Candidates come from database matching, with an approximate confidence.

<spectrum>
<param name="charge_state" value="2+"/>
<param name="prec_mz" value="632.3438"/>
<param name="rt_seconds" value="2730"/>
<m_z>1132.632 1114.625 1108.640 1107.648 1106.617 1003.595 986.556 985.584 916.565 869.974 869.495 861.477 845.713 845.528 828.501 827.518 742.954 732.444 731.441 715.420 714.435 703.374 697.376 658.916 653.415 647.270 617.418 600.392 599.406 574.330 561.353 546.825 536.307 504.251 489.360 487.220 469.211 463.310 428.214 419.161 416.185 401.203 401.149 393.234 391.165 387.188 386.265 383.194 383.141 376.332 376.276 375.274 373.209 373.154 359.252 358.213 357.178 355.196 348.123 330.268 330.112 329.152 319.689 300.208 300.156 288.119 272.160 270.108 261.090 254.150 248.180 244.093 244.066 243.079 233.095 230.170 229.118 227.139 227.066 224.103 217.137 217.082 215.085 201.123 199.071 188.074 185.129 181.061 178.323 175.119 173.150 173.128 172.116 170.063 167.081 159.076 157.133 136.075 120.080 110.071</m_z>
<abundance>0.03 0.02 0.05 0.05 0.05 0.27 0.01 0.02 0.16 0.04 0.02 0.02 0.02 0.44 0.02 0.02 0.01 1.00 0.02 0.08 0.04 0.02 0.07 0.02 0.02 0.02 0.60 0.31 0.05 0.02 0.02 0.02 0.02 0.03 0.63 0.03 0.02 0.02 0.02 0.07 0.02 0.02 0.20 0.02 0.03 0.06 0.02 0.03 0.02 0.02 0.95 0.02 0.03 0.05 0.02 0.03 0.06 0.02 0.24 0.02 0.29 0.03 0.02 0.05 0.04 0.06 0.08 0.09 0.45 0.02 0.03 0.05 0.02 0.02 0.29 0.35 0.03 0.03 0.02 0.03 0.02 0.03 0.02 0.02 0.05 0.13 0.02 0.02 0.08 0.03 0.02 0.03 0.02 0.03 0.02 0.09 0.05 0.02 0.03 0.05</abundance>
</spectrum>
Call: MESALDQLK(tmt) (high)
Precursor error: -1.0 ppm; Cleavages seen: 8 of 8; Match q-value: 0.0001; Species: Homo sapiens
Peak annotations:
* 732.444 = y4
* 376.276 = y1
* 489.360 = y2
* 617.418 = y3
* 261.090 = b2
* 845.528 = y5
* 230.170 = cleaved tag
* 600.392 = y3-NH3
* 233.095 = a2
* 330.112 = b3-H2O
* 1003.595 = y7
* 348.123 = b3
* 401.149 = b4-H2O
* 916.565 = y6
* 159.076 = internal-SA
* 270.108 = internal-ESA-H2O
* 715.420 = y4-NH3
* 272.160 = internal-SAL
* 419.161 = b4
* 387.188 = internal-SALD
* 357.178 = internal-LDQ
* 288.119 = internal-ESA
* 157.133 = internal-AL-CO
* 244.093 = internal-DQ
* 199.071 = internal-ES-H2O
* 599.406 = y3-H2O
* 714.435 = y4-H2O
* 300.156 = internal-ALD
* 1132.632 = y8
* 229.118 = internal-LD
* 391.165 = a4
* 358.213 = y4-NH3^2
* 217.082 = internal-ES
* 254.150 = internal-SAL-H2O
* 828.501 = y5-NH3
* 401.203 = internal-ESAL
* 827.518 = y5-H2O
* 201.123 = internal-LD-CO
* 985.584 = y7-H2O
* 243.079 = b2-H2O
* 647.270 = b6
* 185.129 = internal-AL
* 1114.625 = y8-H2O
* 428.214 = internal-ALDQ
* 359.252 = y1-NH3

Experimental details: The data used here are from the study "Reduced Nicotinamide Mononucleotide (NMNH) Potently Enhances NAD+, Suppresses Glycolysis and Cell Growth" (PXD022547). Derived from Homo sapiens. Conditions of this sample: material: cultured cells. Cleaved with trypsin. Instrument and fragmentation method: Orbitrap Fusion Lumos, HCD.